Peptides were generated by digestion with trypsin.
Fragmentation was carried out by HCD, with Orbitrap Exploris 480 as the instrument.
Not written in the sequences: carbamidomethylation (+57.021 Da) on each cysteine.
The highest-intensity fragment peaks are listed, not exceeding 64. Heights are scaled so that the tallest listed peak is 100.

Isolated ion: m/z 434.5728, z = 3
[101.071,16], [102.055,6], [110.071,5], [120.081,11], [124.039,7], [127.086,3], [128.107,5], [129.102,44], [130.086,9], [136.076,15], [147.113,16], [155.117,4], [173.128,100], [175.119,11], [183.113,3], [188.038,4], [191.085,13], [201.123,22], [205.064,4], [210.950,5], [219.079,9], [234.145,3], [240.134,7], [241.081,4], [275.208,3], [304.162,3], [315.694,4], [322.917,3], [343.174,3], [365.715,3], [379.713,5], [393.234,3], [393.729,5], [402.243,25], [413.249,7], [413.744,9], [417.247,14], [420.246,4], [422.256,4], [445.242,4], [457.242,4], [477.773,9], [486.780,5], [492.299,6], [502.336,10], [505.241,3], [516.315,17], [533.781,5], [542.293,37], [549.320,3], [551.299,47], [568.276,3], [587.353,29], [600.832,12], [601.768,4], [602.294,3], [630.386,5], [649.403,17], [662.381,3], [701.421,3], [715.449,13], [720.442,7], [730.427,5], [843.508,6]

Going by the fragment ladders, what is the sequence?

At charge 3+, a precursor m/z of 434.5728 gives a neutral mass of 1300.697 Da.

y ladder (C-terminus first), start = water + proton (19.018):
y1 175.119: +156.101 = R
y2 304.162: +129.043 = E
y3 417.247: +113.085 = L/I
y4 516.315: +99.068 = V
y5 587.353: +71.038 = A
y6 715.449: +128.096 = K
y7 843.508: +128.059 = Q
Step from the last y ion to MH+: 458.20 = an unread stretch

From these steps alone: <458.20>QKAVLER. Each L may be isoleucine.

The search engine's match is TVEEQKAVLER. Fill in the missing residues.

458.20 Da is TVEE, whose residues add up to 458.201.
Its calculated mass is 1300.699 Da, and the precursor gives 1300.697.

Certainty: 99%
Marked peaks: 175.119 is y1 +R; 304.162 is y2 +E; 417.247 is y3 +L; 516.315 is y4 +V; 587.353 is y5 +A; 715.449 is y6 +K; 843.508 is y7 +Q; 422.256 is y7^2; 486.780 is y8^2 +E; 551.299 is y9^2 +E; 600.832 is y10^2 +V; 201.123 is b2 +TV; 413.249 is y7-H2O^2; 413.744 is y7-NH3^2; 477.773 is y8-H2O^2; 542.293 is y9-H2O^2; 183.113 is b2-H2O; 173.128 is a2; 457.242 is int(EQKA); 101.071 is Imm-Q; 102.055 is Imm-E